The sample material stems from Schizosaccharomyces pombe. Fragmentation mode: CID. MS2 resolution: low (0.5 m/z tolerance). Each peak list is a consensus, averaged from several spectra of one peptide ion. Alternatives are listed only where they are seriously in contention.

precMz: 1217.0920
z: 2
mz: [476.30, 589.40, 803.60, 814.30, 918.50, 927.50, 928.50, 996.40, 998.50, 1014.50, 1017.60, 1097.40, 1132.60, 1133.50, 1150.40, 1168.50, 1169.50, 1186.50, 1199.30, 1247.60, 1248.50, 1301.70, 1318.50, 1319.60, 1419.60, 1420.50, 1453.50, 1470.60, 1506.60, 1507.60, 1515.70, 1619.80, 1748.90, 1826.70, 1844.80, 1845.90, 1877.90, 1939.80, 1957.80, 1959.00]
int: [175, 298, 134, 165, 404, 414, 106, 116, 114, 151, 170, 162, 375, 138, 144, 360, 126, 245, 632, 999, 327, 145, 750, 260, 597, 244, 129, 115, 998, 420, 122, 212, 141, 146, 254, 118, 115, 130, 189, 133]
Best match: LEAEIEELSTADDVDDVLLESK
Chance of being right: 0.99
Other contenders: none found
Modifications: none
Calculated monoisotopic mass: 2432.1694 Da
Matched intensity: 87%
Species: Schizosaccharomyces pombe
Assigned peaks: 476.30 y4; 589.40 y5; 803.60 y7; 814.30 b7; 918.50 y8; 927.50 b8; 928.50 b8 isotope; 996.40 b9-H2O; 1014.50 b9; 1017.60 y9; 1097.40 b10-H2O; 1132.60 y10; 1133.50 y10 isotope; 1168.50 b11-H2O; 1169.50 b11-H2O isotope; 1186.50 b11; 1247.60 y11; 1248.50 y11 isotope; 1301.70 b12; 1318.50 y12; 1319.60 y12 isotope; 1419.60 y13; 1420.50 y13 isotope; 1506.60 y14; 1507.60 y14 isotope; 1515.70 b14; 1619.80 y15; 1748.90 y16; 1844.80 b17; 1845.90 b17 isotope; 1877.90 y17; 1957.80 b18; 1959.00 b18 isotope